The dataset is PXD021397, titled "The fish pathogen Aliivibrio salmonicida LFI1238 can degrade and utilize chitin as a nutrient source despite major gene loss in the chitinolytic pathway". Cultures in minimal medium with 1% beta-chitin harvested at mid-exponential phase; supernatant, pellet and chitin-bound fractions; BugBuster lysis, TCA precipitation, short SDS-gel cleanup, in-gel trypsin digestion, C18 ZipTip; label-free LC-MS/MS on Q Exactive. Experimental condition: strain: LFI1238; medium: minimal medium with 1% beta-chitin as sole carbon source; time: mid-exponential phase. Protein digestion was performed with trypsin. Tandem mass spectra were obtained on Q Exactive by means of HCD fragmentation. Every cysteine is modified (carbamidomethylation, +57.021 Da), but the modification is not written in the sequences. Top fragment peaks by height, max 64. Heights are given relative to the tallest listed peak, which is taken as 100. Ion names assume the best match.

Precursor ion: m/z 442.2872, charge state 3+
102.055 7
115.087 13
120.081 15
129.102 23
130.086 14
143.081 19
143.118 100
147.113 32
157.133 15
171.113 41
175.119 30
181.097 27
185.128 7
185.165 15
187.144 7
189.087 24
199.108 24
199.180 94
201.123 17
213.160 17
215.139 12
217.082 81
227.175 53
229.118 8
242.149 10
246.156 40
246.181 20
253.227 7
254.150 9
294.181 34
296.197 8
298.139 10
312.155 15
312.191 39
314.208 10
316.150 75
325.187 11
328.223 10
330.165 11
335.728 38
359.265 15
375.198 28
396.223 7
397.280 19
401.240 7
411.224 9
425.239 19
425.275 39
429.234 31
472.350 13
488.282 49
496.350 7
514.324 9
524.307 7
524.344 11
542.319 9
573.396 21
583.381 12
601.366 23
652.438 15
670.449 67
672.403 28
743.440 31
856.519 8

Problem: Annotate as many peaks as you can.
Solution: 147.11 -> y1, 246.18 -> y2, 359.27 -> y3, 472.35 -> y4, 573.40 -> y5, 670.45 -> y6, 335.73 -> y6^2, 227.18 -> b2, 314.21 -> b3, 542.32 -> b5, 129.10 -> y1-18, 130.09 -> y1-17, 652.44 -> y6-18, 296.20 -> b3-18, 425.24 -> b4-18, 524.31 -> b5-18, 199.18 -> a2, 514.32 -> a5, 294.18 -> LPT-18 internal, 298.14 -> SEV-18 internal, 312.16 -> ISE-18 internal, 312.19 -> LPT internal, 316.15 -> SEV internal, 328.22 -> TLL internal, 330.17 -> ISE internal, 425.28 -> LPTL internal, 429.23 -> ISEV internal, 524.34 -> PTLLV internal, 102.06 -> imm. E

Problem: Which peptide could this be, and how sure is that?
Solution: LISEVLPTLLVK - 0.99
Likely also present: GIAAASLAAILEAR [z=3] - 171.11 -> b2, 175.12 -> y1, 242.15 -> b3, 246.16 -> y2, 375.20 -> y3, 488.28 -> y4, 601.37 -> y5, 672.40 -> y6, 743.44 -> y7, 856.52 -> y8